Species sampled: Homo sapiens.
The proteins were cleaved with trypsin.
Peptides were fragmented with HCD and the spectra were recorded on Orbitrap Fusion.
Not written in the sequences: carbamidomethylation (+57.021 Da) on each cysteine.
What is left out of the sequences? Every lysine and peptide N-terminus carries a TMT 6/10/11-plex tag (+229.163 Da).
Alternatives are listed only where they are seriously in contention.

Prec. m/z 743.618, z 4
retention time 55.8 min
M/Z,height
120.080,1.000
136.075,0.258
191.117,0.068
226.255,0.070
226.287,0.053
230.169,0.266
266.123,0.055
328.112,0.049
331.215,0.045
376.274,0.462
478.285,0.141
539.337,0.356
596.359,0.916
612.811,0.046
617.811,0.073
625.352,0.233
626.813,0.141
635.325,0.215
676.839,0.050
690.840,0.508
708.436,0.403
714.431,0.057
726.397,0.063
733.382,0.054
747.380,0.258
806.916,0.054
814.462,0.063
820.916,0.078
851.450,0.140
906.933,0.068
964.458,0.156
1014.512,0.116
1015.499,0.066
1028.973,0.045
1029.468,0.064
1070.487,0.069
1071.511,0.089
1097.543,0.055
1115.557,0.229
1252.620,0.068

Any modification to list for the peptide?
No.

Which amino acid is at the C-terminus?
It is lysine (K).

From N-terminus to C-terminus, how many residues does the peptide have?
Peptide length = 21 residues.

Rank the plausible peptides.
TFFPEYTHQLFGDDETAFGYK
Reliability: 0.99

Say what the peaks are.
120.080 (imm F); 596.359 (y3); 690.840 (b9^2); 376.274 (y1); 539.337 (y2); 230.169 (cleaved tag); 747.380 (b10^2); 136.075 (imm Y); 625.352 (b3); 1115.557 (b7); 964.458 (b14^2); 626.813 (b8^2); 478.285 (b2); 851.450 (b5); 1014.512 (b6); 820.916 (b11^2); 617.811 (b8-H2O^2); 1070.487 (b16-H2O^2); 1252.620 (b8); 906.933 (b13^2); 1029.468 (b15^2 iso1); 814.462 (y5); 726.397 (y4-NH3); 1097.543 (b7-H2O); 266.123 (HQ internal); 1028.973 (b15^2); 331.215 (b1)

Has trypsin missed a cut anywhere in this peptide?
The peptide contains none.

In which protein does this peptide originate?
Histone acetyltransferase type B catalytic subunit (HAT1, O14929), residues 50 to 70.

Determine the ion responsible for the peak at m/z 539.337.
The identity of the m/z 539.337 peak is y2: the last 2 residues (YK), charge 1+.

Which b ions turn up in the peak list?
b1, b2, b3, b5, b6, b7, b8, b9, b10, b11, b13, b14 and b15.